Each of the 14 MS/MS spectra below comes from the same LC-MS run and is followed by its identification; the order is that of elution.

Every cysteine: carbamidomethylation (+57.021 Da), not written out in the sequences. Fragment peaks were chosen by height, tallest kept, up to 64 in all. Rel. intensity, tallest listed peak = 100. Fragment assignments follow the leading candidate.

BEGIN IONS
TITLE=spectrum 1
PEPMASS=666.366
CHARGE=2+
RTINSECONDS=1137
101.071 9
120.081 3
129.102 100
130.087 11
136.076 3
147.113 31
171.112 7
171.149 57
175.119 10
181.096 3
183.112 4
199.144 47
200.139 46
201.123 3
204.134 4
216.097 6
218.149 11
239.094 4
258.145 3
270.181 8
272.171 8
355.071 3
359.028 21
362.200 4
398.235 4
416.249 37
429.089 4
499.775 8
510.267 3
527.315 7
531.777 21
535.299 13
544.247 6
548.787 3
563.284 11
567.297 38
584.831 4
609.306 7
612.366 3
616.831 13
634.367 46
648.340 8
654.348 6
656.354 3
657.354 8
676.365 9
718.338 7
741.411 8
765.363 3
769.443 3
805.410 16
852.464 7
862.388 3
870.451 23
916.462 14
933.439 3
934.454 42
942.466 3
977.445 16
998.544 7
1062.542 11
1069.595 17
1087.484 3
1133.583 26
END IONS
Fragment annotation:
y1: 147.113
y2: 218.149
y4: 416.249
y5: 563.284
y6: 676.365
y7: 805.410
y8: 934.454
y9: 1062.542
y9++: 531.777
y10: 1133.583
y10++: 567.297
y11++: 616.831
b2: 199.144
b3: 270.181
b5: 527.315
b6: 656.354
b7: 769.443
y1-H2O: 129.102
y1-NH3: 130.087
y2-H2O: 200.139
y2-NH3: 201.123
y4-H2O: 398.235
y6-CH4SO: 612.366
y7-CH4SO: 741.411
y8-CH4SO: 870.451
y9-CH4SO: 998.544
y9-CH4SO++: 499.775
y10-CH4SO++: 535.299
y11-CH4SO++: 584.831
b10-H2O++: 548.787
a2: 171.149
prec-CH4SO++: 634.367
prec-H2O++: 657.354
VA internal: 171.112
KE internal: 258.145
Likeliest peptide: VVAKEELM(+15.99)PTAK
Confidence: 99%
Elemental formula: C58H102N14O19S; Calculated mass: 1330.7166 Da; Matched intensity: 78%

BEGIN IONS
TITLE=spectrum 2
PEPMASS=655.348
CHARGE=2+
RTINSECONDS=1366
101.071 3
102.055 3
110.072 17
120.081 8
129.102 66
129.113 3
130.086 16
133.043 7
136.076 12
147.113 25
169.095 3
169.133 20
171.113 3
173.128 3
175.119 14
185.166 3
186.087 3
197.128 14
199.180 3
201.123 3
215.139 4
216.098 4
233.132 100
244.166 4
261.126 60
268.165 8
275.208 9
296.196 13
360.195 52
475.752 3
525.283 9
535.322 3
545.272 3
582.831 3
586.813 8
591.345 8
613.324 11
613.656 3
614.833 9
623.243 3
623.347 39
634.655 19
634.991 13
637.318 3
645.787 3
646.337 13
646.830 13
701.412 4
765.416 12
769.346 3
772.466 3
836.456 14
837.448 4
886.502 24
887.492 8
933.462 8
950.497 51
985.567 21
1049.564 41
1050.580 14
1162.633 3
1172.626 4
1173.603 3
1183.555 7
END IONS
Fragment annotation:
y1: 147.113
y2: 275.208
y4: 535.322
y6: 765.416
y7: 836.456
y8: 950.497
y8++: 475.752
y9: 1049.564
y9++: 525.283
b2: 261.126
b3: 360.195
b5: 545.272
y1-H2O: 129.102
y1-NH3: 130.086
y8-CH4SO: 886.502
y8-NH3: 933.462
y9-CH4SO: 985.567
b2-CH4SO: 197.128
b3-CH4SO: 296.196
a2: 233.132
prec-CH4SO++: 623.347
prec-H2O++: 646.337
prec-NH3++: 646.830
NA internal: 186.087
immonium E: 102.055
Likeliest peptide: M(+15.99)LVNATEM(+15.99)LKK
Confidence: 99%
Elemental formula: C55H100N14O18S2; Calculated mass: 1308.6781 Da; Matched intensity: 71%

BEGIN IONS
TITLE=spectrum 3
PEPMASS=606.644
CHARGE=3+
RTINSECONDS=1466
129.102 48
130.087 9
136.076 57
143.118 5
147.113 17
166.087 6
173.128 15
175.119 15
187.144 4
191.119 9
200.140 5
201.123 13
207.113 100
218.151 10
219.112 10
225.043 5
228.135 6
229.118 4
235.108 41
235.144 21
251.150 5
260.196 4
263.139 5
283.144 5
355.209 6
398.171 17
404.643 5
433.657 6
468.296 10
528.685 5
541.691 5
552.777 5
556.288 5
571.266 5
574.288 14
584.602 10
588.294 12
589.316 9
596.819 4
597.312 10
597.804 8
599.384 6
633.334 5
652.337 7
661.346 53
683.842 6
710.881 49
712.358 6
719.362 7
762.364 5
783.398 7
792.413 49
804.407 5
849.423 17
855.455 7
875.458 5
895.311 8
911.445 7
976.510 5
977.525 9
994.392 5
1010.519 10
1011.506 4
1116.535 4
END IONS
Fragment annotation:
y1: 147.113
y2: 218.151
y3: 355.209
y4: 468.296
y6: 712.358
y7: 849.423
y8: 977.525
y10++: 589.316
y12++: 661.346
y13++: 710.881
y14++: 792.413
b2: 235.108
b3: 398.171
y1-H2O: 129.102
y1-NH3: 130.087
y2-H2O: 200.140
y2-NH3: 201.123
y12-H2O++: 652.337
a2: 207.113
DI internal: 229.118
YV-CO internal: 235.144
IH internal: 251.150
YV internal: 263.139
immonium Y: 136.076
Likeliest peptide: SFYVGSSIKHEDIHAK
Confidence: 99%
Elemental formula: C82H124N22O25; Calculated mass: 1816.9108 Da; Matched intensity: 67%

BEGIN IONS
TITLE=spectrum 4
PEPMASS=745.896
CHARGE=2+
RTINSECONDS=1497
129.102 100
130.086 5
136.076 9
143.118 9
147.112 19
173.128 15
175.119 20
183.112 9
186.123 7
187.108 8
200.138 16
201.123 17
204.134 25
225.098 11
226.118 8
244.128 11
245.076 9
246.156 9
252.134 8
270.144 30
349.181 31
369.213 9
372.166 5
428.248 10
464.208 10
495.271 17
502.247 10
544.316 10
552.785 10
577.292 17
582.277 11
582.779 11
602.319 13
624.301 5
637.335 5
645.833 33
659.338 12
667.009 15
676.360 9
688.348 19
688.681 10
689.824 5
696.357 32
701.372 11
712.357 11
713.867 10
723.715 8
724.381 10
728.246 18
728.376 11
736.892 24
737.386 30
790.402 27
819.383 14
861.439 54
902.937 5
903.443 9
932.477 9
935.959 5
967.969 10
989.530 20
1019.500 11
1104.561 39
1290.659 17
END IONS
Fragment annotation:
y1: 175.119
y3: 349.181
y4: 464.208
y5: 577.292
y6: 676.360
y7: 790.402
y8: 861.439
y9: 989.530
y9++: 495.271
y10: 1104.561
y10++: 552.785
y11++: 602.319
y12: 1290.659
y12++: 645.833
y13++: 696.357
b2: 201.123
b5: 502.247
y6-NH3: 659.338
b2-H2O: 183.112
b3-H2O: 270.144
b4-H2O: 369.213
a2: 173.128
prec-H2O++: 736.892
SV internal: 187.108
KA internal: 200.138
DK internal: 244.128
Likeliest peptide: VTSVDKANVLDSSR
Confidence: 99%
Elemental formula: C61H107N19O24; Calculated mass: 1489.7736 Da; Matched intensity: 51%

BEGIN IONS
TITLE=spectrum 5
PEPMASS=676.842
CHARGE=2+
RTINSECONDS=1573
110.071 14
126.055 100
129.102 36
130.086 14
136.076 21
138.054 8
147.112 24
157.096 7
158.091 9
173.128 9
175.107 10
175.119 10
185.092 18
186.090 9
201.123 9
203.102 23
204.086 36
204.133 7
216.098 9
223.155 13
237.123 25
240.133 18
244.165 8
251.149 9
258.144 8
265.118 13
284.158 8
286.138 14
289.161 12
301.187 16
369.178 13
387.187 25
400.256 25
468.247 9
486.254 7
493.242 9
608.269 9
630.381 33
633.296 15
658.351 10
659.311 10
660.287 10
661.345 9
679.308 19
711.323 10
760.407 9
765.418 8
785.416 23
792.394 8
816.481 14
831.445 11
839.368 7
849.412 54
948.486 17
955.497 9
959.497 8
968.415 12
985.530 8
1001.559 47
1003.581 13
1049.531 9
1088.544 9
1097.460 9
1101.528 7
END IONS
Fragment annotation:
y1: 147.112
y4: 493.242
y5: 608.269
y6: 679.308
y7: 792.394
y8: 849.412
y9: 948.486
y10: 1049.531
b2: 203.102
y1-H2O: 129.102
y1-NH3: 130.086
y2-NH3: 258.144
y8-CH4SO: 785.416
y10-CH4SO: 985.530
b2-H2O: 185.092
b3-H2O: 286.138
b4-H2O: 387.187
b5-H2O: 486.254
a2: 175.107
Likeliest peptide: TTTTVGLADAM(+15.99)QK
Confidence: 99%
Elemental formula: C55H97N15O22S; Calculated mass: 1351.6653 Da; Matched intensity: 33%

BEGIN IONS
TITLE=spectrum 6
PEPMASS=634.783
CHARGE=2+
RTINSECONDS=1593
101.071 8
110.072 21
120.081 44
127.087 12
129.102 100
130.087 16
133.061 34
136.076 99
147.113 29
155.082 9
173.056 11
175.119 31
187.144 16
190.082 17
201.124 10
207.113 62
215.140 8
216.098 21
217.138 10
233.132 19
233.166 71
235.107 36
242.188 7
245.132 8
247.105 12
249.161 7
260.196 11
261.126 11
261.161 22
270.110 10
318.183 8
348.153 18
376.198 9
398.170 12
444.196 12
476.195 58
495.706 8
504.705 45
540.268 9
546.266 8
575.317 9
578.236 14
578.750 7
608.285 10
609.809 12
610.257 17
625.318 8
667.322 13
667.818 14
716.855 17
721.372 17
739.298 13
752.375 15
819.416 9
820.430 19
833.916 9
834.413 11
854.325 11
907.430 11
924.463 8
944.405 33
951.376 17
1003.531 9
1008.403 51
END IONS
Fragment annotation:
y1: 175.119
y3: 376.198
y5: 610.257
y6: 739.298
y7: 854.325
y8: 951.376
y8++: 476.195
y9: 1008.403
y9++: 504.705
y10++: 578.236
b2: 261.161
b3: 318.183
y8-CH4SO++: 444.196
y9-CH4SO: 944.405
y9-H2O++: 495.706
a2: 233.166
GPD internal: 270.110
immonium F: 120.081
Likeliest peptide: IFGPDESM(+15.99)SNR
Confidence: 99%
Elemental formula: C52H81N15O20S; Calculated mass: 1267.5503 Da; Matched intensity: 36%

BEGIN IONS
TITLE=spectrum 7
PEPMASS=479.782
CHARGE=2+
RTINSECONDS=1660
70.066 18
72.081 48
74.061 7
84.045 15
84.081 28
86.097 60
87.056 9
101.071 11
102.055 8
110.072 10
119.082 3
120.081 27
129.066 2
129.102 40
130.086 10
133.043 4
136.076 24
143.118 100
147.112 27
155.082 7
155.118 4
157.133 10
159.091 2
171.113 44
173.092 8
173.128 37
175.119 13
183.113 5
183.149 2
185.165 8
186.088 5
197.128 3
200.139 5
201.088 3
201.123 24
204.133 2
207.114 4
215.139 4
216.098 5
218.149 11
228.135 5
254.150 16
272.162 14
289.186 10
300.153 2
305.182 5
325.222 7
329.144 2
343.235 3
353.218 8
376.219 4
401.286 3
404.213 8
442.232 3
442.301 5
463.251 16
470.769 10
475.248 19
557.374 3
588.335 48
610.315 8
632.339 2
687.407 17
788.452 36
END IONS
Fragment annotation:
y1: 147.112
y2: 218.149
y3: 289.186
y4: 404.213
y5: 475.248
y6: 588.335
y7: 687.407
y8: 788.452
b2: 171.113
b3: 272.162
y1-H2O: 129.102
y1-NH3: 130.086
y2-H2O: 200.139
y2-NH3: 201.123
b3-H2O: 254.150
b4-H2O: 353.218
a2: 143.118
IAD internal: 300.153
ADAA internal: 329.144
immonium V: 72.081
immonium T: 74.061
immonium K-NH3: 84.081
immonium L/I: 86.097
Likeliest peptide: AVTVIADAAK
Confidence: 99%
Elemental formula: C42H75N11O14; Calculated mass: 957.5495 Da; Matched intensity: 64%

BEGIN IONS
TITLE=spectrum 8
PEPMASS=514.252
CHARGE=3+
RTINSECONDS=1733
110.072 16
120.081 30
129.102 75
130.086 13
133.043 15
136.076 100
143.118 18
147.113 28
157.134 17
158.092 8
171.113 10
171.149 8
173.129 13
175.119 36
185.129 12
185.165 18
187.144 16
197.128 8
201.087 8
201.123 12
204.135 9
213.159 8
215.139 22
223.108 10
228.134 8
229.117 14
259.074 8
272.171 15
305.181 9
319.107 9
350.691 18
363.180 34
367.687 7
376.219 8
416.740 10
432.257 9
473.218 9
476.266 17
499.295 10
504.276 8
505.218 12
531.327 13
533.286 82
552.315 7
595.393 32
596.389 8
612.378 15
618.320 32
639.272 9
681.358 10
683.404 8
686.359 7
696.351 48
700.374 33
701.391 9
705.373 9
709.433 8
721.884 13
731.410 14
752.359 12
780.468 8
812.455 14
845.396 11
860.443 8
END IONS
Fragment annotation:
y1: 175.119
y3: 363.180
y4: 476.266
y5: 533.286
y6: 696.351
b2: 215.139
b8: 845.396
y1-NH3: 158.092
b2-H2O: 197.128
a2: 187.144
GLG internal: 228.134
immonium Y: 136.076
Likeliest peptide: LTKDDGSQYGLGMR
Confidence: 90%
Elemental formula: C64H105N19O23S; Calculated mass: 1539.7351 Da; Matched intensity: 35%

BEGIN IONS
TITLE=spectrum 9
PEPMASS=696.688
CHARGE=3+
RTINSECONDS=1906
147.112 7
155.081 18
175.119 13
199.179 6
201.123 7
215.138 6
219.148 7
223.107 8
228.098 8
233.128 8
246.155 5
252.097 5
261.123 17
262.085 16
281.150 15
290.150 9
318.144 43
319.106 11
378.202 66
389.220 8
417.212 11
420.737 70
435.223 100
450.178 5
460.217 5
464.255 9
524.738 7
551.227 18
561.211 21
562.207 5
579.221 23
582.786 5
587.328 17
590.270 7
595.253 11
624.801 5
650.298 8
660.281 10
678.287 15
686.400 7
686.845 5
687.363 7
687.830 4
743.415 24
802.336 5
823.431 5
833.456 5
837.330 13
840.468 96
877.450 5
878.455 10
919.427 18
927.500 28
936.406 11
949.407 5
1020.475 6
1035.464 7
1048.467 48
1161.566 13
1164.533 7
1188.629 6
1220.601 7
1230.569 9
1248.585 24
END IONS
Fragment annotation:
y1: 175.119
y5: 587.328
y6: 686.400
y7: 743.415
y8: 840.468
y8++: 420.737
y9: 927.500
y9++: 464.255
b8: 919.427
b8++: 460.217
b9: 1048.467
b9++: 524.738
b11: 1248.585
b11++: 624.801
b11-H2O: 1230.569
a2: 219.148
a9: 1020.475
PG internal: 155.081
LS internal: 201.123
Likeliest peptide: VFTRENGDELSPGVNQAVR
Confidence: 90%
Elemental formula: C88H142N28O31; Calculated mass: 2087.0396 Da; Matched intensity: 41%

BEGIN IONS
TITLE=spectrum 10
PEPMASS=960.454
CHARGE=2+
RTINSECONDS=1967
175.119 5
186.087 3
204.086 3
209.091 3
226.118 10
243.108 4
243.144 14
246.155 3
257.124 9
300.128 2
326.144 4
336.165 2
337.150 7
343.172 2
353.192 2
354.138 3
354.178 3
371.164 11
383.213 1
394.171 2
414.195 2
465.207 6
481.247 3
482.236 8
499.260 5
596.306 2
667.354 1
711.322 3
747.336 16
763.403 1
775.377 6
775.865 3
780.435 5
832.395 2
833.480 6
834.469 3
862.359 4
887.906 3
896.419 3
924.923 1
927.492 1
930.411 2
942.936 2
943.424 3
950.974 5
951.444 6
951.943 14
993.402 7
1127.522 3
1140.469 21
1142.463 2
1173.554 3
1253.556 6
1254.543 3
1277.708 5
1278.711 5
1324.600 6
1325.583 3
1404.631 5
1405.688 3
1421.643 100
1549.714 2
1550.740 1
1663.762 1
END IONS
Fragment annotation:
y1: 175.119
y2: 246.155
y3: 383.213
y6: 747.336
y7: 862.359
y8: 993.402
y9: 1140.469
y10: 1253.556
y11: 1324.600
y12: 1421.643
y12++: 711.322
y13: 1549.714
y13++: 775.377
y14: 1663.762
y14++: 832.395
y15++: 896.419
y16++: 924.923
b3: 257.124
b4: 371.164
b5: 499.260
b6: 596.306
b7: 667.354
b8: 780.435
b9: 927.492
b11: 1173.554
y12-NH3: 1404.631
y15-NH3++: 887.906
b4-NH3: 354.138
b5-H2O: 481.247
b5-NH3: 482.236
b8-NH3: 763.403
a4: 343.172
prec-H2O++: 951.444
prec-NH3++: 951.943
GQ internal: 186.087
QN internal: 243.108
NK internal: 243.144
GQN internal: 300.128
Likeliest peptide: AGQNKPAIFMDCGFHAR
Confidence: 99%
Elemental formula: C83H126N26O23S2; Calculated mass: 1918.8931 Da; Matched intensity: 76%; Taxon: Homo sapiens

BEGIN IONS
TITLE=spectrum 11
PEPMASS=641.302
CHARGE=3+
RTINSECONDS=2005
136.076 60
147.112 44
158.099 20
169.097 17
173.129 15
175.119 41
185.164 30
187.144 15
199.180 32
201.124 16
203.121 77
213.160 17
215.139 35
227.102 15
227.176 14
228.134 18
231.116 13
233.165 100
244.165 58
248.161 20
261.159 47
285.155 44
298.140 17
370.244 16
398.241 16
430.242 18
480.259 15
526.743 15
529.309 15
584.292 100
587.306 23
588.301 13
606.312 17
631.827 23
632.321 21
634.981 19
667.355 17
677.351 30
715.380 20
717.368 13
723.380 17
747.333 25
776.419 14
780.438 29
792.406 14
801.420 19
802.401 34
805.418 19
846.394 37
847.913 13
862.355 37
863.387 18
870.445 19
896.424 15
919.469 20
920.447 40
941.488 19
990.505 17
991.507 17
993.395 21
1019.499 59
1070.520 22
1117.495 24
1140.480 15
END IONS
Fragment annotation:
y1: 147.112
y2: 248.161
y7: 802.401
y10: 1117.495
y15++: 846.394
b2: 231.116
a2: 203.121
Likeliest peptide: MVDSIMKGEEPEVNDTK
Confidence: 90%
Elemental formula: C79H132N20O31S2; Calculated mass: 1920.8809 Da; Matched intensity: 14%

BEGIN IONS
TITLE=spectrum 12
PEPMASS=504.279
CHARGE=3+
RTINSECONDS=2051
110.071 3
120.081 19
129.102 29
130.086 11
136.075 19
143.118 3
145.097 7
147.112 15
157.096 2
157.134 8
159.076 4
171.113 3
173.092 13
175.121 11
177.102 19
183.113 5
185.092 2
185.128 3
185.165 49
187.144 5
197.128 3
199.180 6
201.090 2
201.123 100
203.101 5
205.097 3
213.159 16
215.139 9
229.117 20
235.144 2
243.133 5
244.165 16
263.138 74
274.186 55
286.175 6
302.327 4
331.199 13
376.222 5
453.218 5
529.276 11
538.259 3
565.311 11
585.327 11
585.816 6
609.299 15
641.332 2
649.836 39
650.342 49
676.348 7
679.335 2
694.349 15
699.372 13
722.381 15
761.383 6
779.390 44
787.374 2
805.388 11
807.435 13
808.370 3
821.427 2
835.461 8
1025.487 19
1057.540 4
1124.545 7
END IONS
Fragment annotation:
y1: 175.121
y2: 274.186
y5: 585.327
y11++: 649.836
y12++: 699.372
b2: 213.159
a2: 185.165
y11++ iso1: 650.342
Likeliest peptide: LVEEGRELPVDVR
Confidence: 90%
Elemental formula: C65H111N19O22; Calculated mass: 1509.8151 Da; Matched intensity: 27%

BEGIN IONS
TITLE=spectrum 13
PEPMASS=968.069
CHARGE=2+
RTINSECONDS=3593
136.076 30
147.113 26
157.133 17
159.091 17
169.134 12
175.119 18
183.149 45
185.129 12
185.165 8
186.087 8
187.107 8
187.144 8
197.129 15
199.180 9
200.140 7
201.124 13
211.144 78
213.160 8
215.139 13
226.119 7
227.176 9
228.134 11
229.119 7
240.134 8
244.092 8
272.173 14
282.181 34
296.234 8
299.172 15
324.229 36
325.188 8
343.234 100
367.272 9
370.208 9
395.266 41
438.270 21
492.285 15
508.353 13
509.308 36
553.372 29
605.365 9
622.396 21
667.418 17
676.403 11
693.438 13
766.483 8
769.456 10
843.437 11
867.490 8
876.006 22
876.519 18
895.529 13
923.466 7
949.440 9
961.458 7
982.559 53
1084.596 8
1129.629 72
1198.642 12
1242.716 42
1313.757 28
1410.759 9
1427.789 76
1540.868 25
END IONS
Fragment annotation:
y1: 147.113
y3: 343.234
y5: 553.372
y6: 667.418
y7: 766.483
y8: 895.529
y9: 982.559
y10: 1129.629
y11: 1242.716
y12: 1313.757
y13: 1427.789
y14: 1540.868
y16++: 876.006
b2: 185.129
b3: 282.181
b4: 395.266
b5: 508.353
b6: 622.396
b7: 693.438
y13-NH3: 1410.759
y16-NH3++: 867.490
b6-NH3: 605.365
b7-NH3: 676.403
a2: 157.133
a4: 367.272
PV-CO internal: 169.134
LP-CO internal: 183.149
NA internal: 186.087
PV internal: 197.129
LI-CO internal: 199.180
IN-CO internal: 200.140
EV-CO internal: 201.124
LP internal: 211.144
LI internal: 227.176
IN internal: 228.134
EV internal: 229.119
INA internal: 299.172
LPL internal: 324.229
NPI internal: 325.188
PLIN internal: 438.270
PLINA internal: 509.308
Likeliest peptide: ALPLINALFSEVNPIPVK
Confidence: 99%
Elemental formula: C92H151N21O24; Calculated mass: 1934.1241 Da; Matched intensity: 80%

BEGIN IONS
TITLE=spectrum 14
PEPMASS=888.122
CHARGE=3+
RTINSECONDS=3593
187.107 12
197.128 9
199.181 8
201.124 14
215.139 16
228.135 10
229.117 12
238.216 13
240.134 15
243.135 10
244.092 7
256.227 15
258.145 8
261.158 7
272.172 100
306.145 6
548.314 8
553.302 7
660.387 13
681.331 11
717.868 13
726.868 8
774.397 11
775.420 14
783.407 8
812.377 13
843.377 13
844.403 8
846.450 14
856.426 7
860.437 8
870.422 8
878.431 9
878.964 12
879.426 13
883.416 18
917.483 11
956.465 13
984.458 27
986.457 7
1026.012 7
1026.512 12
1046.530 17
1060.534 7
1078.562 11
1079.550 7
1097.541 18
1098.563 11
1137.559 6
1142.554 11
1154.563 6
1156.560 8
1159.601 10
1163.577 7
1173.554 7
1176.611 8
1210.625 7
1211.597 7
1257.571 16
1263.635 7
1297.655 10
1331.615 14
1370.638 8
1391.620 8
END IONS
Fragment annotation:
y2: 272.172
y5: 681.331
y6: 812.377
y7: 883.416
y8: 984.458
y9: 1097.541
y10: 1210.625
y11: 1297.655
b5: 553.302
b14++: 726.868
b15++: 783.407
y9-H2O: 1079.550
y19-H2O++: 1046.530
b14-H2O++: 717.868
b15-H2O++: 774.397
b18-NH3++: 917.483
Likeliest peptide: IRPGEPLSVESAESLITAMFFDPR
Confidence: 90%
Elemental formula: C119H188N30O37S; Calculated mass: 2661.3472 Da; Matched intensity: 38%

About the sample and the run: Digestion: trypsin.